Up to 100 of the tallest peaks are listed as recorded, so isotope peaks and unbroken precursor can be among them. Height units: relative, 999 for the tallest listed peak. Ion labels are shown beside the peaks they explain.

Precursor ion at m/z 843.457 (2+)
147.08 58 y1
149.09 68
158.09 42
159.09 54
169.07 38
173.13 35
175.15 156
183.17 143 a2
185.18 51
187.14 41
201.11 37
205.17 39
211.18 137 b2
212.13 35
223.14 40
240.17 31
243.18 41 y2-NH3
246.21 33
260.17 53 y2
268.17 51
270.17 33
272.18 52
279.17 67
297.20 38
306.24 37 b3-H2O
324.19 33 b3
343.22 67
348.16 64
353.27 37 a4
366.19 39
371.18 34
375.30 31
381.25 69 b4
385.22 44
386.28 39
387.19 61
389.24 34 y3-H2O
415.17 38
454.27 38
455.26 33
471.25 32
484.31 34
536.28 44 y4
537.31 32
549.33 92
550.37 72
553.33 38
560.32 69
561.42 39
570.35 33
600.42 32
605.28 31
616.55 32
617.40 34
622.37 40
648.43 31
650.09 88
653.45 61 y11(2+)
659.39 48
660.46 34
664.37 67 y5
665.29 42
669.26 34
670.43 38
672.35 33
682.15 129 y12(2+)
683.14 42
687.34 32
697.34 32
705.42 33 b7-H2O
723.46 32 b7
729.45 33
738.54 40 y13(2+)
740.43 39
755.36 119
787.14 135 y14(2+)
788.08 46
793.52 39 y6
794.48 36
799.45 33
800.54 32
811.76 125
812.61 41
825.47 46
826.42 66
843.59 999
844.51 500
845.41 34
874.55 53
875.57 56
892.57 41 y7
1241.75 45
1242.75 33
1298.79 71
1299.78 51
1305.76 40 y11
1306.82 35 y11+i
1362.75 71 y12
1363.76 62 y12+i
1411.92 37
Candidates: {"LPIGPMNAVEKEM(ox)LK": "99%"}
Formula: C74H128N18O22S2
Calculated monoisotopic mass: 1684.8892 Da
Share of listed intensity explained: 23%
Bond coverage: 11 of 14
Source protein: malate dehydrogenase (Tb10.61.0980, Q387X2)
Protein's organism: Trypanosoma brucei
Precursor neutral mass: 1684.899 Da
Stretches of unproven order: P5-N7, E12-M13

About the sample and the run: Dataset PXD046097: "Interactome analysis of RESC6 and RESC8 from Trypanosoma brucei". In terms of species, the sample is from Trypanosoma brucei. Conditions of this sample: strain: procyclic form 29-13; material: mitochondrial extract; extract: streptavidin pulldown of biotinylated proteins; genotype: RESC8-TurboID, RESC14 RNAi. Protein digestion was performed with trypsin. Tandem mass spectra were obtained on Orbitrap Fusion Lumos by means of HCD fragmentation. Low-resolution MS/MS; allow 0.5 m/z on fragment masses.